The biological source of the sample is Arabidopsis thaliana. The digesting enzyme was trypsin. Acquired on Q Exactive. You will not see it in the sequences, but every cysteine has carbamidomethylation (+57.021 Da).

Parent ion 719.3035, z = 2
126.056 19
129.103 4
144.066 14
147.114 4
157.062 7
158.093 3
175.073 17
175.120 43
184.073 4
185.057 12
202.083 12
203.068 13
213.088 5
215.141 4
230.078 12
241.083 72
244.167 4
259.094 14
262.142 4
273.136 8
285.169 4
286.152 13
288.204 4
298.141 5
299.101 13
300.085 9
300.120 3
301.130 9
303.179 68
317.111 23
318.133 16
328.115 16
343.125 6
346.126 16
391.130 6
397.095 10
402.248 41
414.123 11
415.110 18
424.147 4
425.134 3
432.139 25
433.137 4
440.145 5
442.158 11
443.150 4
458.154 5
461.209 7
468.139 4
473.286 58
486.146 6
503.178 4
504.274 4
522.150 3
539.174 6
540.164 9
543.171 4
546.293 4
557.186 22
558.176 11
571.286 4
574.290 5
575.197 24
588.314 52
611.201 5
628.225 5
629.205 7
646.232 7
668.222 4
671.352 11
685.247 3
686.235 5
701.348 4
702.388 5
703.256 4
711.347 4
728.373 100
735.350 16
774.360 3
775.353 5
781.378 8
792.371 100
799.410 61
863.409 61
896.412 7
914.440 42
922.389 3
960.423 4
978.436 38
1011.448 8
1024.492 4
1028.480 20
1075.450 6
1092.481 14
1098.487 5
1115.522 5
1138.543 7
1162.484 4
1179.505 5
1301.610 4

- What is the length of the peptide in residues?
  The peptide has 13 residues.

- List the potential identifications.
  (+42.01)-TDSNDAGM(+15.99)DAVQR
Match probability: 0.99
Could also be: n/a

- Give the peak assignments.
  * 144.066 = b1
* 158.093 = y1-NH3
* 175.073 = int(DS-CO)
* 175.120 = y1
* 184.073 = int(SN-H2O)
* 185.057 = int(DS-H2O)
* 202.083 = int(SN)
* 203.068 = int(DS)
* 230.078 = int(ND)
* 241.083 = b2-H2O
* 259.094 = b2
* 285.169 = y2-H2O
* 286.152 = y2-NH3
* 299.101 = int(DSN-H2O)
* 303.179 = y2
* 317.111 = int(DSN)
* 318.133 = a3
* 328.115 = b3-H2O
* 346.126 = b3
* 391.130 = int(DAGM(+15.99))
* 402.248 = y3
* 432.139 = int(DSND)
* 442.158 = b4-H2O
* 473.286 = y4
* 557.186 = b5-H2O
* 558.176 = b5-NH3
* 571.286 = y5-NH3
* 575.197 = b5
* 588.314 = y5
* 628.225 = b6-H2O
* 629.205 = b6-NH3
* 646.232 = b6
* 671.352 = y6-CH4SO
* 685.247 = b7-H2O
* 686.235 = b7-NH3
* 703.256 = b7
* 728.373 = y7-CH4SO
* 735.350 = y6
* 774.360 = y7-H2O
* 792.371 = y7
* 799.410 = y8-CH4SO
* 863.409 = y8
* 914.440 = y9-CH4SO
* 960.423 = y9-H2O
* 978.436 = y9
* 1028.480 = y10-CH4SO
* 1075.450 = y10-NH3
* 1092.481 = y10
* 1162.484 = y11-NH3
* 1179.505 = y11

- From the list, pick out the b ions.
  b1, b2, b3, b5, b6 and b7.

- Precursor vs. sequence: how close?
  Using the theoretical m/z of 719.2992, one obtains an error of +6.0 ppm.